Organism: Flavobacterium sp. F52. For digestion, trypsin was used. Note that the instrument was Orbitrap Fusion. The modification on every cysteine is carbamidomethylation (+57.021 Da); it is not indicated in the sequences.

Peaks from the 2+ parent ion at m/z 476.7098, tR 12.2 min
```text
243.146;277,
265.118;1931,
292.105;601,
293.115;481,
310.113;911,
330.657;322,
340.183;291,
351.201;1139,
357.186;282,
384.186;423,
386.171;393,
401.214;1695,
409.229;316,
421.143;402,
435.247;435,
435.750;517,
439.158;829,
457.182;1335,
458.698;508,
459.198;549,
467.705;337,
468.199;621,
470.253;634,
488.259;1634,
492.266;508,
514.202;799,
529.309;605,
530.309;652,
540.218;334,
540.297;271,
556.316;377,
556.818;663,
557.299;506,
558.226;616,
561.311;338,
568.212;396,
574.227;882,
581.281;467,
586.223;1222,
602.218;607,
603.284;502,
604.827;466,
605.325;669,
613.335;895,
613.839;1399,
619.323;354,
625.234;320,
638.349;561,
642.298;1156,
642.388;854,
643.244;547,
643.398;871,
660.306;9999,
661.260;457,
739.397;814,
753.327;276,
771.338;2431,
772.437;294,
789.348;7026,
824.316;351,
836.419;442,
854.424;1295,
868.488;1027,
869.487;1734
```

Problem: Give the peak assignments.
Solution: 265.12 = a2; 293.12 = b2; 310.11 = internal GDH; 330.66 = y6++; 351.20 = y3; 386.17 = y7-H2O++; 439.16 = internal EGDH; 457.18 = internal GDHF; 467.71 = p-H2O++; 468.20 = p-NH3++; 488.26 = y4; 574.23 = a5; 602.22 = b5; 603.28 = y5; 642.30 = y6-H2O; 660.31 = y6; 771.34 = y7-H2O; 789.35 = y7

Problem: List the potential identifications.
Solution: YEGDHFGK - firm

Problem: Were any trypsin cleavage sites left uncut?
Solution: No missed cleavages.

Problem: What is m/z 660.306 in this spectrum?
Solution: It is y6 at m/z 660.306: the last 6 residues (GDHFGK), charge 1+.

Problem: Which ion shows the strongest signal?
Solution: m/z 660.306 is identified as y6, representing the last 6 residues (GDHFGK), charge 1+.

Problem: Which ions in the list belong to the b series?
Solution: b2 and b5.